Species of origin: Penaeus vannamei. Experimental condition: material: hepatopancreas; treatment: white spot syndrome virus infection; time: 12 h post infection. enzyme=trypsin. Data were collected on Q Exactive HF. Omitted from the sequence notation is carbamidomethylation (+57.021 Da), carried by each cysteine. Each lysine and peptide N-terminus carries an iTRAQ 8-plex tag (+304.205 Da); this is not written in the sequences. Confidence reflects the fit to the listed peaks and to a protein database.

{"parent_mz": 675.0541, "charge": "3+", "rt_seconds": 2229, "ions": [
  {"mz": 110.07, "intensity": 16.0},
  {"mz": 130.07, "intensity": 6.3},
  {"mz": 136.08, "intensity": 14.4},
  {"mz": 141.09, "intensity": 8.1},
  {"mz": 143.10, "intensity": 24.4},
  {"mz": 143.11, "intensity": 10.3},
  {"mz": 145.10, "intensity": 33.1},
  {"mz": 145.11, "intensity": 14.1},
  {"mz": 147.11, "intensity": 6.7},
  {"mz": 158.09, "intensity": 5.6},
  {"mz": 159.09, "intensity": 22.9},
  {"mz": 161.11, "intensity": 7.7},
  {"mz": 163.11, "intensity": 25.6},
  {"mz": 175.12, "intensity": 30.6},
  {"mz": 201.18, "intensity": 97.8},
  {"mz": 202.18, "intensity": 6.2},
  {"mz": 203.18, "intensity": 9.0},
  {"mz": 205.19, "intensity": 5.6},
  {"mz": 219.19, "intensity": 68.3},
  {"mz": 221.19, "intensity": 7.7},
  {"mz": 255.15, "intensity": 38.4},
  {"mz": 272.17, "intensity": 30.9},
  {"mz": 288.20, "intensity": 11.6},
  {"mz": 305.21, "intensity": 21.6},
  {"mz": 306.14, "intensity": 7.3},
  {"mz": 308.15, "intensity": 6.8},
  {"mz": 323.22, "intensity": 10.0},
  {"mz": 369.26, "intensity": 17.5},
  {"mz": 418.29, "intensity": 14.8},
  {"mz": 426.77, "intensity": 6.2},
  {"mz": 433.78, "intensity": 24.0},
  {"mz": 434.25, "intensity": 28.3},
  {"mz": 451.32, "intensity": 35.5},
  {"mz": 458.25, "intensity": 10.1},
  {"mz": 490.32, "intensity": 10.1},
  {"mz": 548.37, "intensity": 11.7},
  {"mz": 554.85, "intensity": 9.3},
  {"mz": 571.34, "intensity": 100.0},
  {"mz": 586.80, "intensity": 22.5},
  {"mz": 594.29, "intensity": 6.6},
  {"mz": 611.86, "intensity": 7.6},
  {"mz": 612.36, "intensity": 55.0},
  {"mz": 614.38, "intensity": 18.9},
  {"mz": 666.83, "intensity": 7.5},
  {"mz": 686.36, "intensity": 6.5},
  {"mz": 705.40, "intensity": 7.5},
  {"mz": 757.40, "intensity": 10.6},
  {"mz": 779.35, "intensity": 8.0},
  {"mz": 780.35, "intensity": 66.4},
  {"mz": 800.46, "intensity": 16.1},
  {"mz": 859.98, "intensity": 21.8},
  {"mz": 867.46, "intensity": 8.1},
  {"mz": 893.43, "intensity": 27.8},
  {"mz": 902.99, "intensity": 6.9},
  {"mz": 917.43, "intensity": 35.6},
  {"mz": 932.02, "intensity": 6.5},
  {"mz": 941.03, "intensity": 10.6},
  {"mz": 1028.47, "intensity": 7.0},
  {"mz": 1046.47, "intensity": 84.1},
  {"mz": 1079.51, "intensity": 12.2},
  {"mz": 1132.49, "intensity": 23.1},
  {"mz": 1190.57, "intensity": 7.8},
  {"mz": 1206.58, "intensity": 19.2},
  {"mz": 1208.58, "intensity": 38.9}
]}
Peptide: KELEDWYK
Posterior probability: 99%
Molecular formula: C73[13C]21H147N20[15N]3O25
Calculated mass: 2022.1554 Da
Mass error: -7.4 ppm
Explained intensity: 18%
Cleavages seen: 7 of 7
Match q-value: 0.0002
Precursor neutral mass: 2022.140 Da
Peak identities: 451.32 = y1, 614.38 = y2, 800.46 = y3, 458.25 = y4^2, 369.26 = b1^2, 433.78 = b2^2, 490.32 = b3^2, 554.85 = b4^2, 612.36 = b5^2, 705.40 = b6^2, 136.08 = imm(Y), 159.09 = imm(W)